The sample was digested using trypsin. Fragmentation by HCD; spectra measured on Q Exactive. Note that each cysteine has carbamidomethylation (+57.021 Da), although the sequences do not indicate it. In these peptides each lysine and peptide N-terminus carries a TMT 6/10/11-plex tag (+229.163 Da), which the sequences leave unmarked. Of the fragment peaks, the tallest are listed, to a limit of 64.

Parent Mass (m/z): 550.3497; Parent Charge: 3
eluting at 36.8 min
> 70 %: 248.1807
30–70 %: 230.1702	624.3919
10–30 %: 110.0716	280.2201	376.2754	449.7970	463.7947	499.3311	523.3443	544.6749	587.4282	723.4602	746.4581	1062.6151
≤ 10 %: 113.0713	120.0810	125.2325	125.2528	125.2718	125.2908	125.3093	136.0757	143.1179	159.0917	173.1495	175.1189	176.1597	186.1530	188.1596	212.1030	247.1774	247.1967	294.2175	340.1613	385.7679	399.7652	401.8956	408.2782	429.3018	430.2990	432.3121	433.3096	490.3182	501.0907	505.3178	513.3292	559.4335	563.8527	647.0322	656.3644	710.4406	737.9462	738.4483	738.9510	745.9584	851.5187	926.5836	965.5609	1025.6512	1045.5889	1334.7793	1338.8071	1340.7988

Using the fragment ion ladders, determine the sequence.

The precursor appears at m/z 550.3497 with charge 3+; its neutral mass is 1648.027 Da.

y series | from C-terminus | start H2O + H+ (19.018):
y1 376.2754: +357.2576 = K(+229.16)
y2 523.3443: +147.0689 = F
y3 624.3919: +101.0476 = T
y4 723.4602: +99.0683 = V
y5 851.5187: +128.0585 = Q
y6 965.5609: +114.0422 = N
y7 1062.6151: +97.0542 = P
Gap between the last y ion and the whole peptide (MH+): 586.42 = K(+229.16) with the terminal +229.16

Series: b; read from: N-terminus; start: a proton (1.007):
b1 587.4282: +586.4209 = K(+229.16) with the terminal +229.16
b(n) 926.5836: +339.1554 = an open gap
b(n) 1025.6512: +99.0676 = V
Last b ion to whole peptide (MH+, less water): 605.37 = an open gap

The matched sequence, KPNQVTFK, has a theoretical mass of 1648.028 Da.

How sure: 0.99
Annotated peaks:
376.2754: y1+
523.3443: y2+
624.3919: y3+
723.4602: y4+
851.5187: y5+
965.5609: y6+
1062.6151: y7+
587.4282: b1+
294.2175: b1++
399.7652: b3++
926.5836: b4+
463.7947: b4++
1025.6512: b5+
513.3292: b5++
563.8527: b6++
1045.5889: y7-NH3+
559.4335: a1+
544.6749: parent-NH3+++
340.1613: int. PNQ
120.0810: Imm-F
230.1702: whole tag